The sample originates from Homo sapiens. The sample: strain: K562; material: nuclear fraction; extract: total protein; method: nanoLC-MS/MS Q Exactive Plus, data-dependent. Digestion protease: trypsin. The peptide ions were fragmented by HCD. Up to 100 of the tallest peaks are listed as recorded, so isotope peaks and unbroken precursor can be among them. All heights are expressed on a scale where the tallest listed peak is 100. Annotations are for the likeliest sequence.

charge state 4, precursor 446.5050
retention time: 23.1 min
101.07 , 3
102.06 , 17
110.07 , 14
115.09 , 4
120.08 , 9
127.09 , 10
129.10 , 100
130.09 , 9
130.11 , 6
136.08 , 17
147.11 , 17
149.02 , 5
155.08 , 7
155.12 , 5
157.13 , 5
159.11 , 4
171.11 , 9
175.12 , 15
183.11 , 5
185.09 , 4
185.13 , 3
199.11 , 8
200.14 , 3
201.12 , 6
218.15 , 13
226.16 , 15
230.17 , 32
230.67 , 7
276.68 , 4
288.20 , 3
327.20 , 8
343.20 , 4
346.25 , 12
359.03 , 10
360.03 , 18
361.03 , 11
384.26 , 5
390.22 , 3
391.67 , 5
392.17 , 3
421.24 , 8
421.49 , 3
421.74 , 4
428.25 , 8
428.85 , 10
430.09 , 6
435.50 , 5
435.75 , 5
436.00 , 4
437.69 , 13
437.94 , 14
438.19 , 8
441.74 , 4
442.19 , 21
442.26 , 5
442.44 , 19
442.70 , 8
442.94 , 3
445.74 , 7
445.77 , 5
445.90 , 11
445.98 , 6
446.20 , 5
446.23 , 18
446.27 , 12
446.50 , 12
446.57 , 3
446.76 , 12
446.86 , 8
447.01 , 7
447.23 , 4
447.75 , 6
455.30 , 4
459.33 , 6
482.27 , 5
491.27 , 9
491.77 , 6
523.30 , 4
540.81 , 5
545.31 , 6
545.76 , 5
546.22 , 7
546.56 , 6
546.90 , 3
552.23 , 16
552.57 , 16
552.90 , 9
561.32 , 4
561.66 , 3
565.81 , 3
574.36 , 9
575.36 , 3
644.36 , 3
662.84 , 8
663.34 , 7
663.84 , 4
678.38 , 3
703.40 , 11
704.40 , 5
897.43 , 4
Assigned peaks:
y1	147.11
y2	218.15
y3	346.25
y4	459.33
y4(2+)	230.17
y5	574.36
y6	703.40
y11(2+)	565.81
y13(2+)	678.38
y16(3+)	561.32
y16(4+)	421.24
b2	199.11
b3	327.20
b4	428.25
b10(2+)	491.27
b11(2+)	540.81
b13(2+)	662.84
y1-H2O	129.10
y1-NH3	130.09
y2-H2O	200.14
y2-NH3	201.12
y6-H2O(2+)	343.20
b10-H2O(2+)	482.27
a2	171.11
p(4+)	446.50
internal KTPK	455.30
immonium E	102.06
y1-H2O+i	130.11
y4(2+)+i	230.67
y16(4+)+i	421.49
y16(4+)+2i	421.74
p(4+)+i	446.76
p(4+)+2i	447.01
b10(2+)+i	491.77
y16(3+)+i	561.66
y5+i	575.36
b13(2+)+i	663.34
b13(2+)+2i	663.84
y6+i	704.40
Rank 1: TPKTPKGPSSVEDIKAK (0.99)
Precursor error: +1.2 ppm | Protein's organism: Homo sapiens | Measured neutral mass: 1781.991 Da | Residues whose order the peaks leave open: P5-K6, G7-S10